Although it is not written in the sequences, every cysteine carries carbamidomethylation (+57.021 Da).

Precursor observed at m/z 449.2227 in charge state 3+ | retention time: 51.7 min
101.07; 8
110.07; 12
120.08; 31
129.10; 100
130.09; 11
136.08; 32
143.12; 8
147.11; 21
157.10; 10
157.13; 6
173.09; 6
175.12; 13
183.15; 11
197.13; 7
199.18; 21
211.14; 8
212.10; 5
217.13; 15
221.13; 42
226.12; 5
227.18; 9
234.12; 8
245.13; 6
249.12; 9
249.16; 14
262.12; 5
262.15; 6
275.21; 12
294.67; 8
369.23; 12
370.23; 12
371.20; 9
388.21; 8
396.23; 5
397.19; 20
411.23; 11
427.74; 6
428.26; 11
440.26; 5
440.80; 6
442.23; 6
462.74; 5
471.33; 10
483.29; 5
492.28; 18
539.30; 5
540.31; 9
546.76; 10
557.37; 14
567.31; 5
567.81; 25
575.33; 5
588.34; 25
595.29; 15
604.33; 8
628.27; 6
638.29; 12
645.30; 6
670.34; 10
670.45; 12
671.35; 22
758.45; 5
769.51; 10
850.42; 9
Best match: GVPFQQHEFEK, 0.90
Modifications: none | Chemical formula: C62H88N16O18 | Calculated mass: 1344.6463 Da | Precursor mass error: +0.0 ppm | Cleavages seen: 3 of 10 | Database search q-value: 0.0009 | Protein's organism: Mus musculus | Observed mass: 1344.646 Da | Order not shown by the fragments: G1-V2, F4-E10
Assignments: imm Q = 101.07 | imm H = 110.07 | imm F = 120.08 | a2 = 129.10 | y1-NH3 = 130.09 | y1 = 147.11 | b2 = 157.10 | y9^3 = 397.19 | y8^2 = 546.76 | y9^2 = 595.29

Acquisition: The origin of the sample is Mus musculus. Recorded for this sample: genotype: wild type; health: healthy. Digestion enzyme: trypsin. Instrument = Q Exactive HF-X; fragmentation = HCD.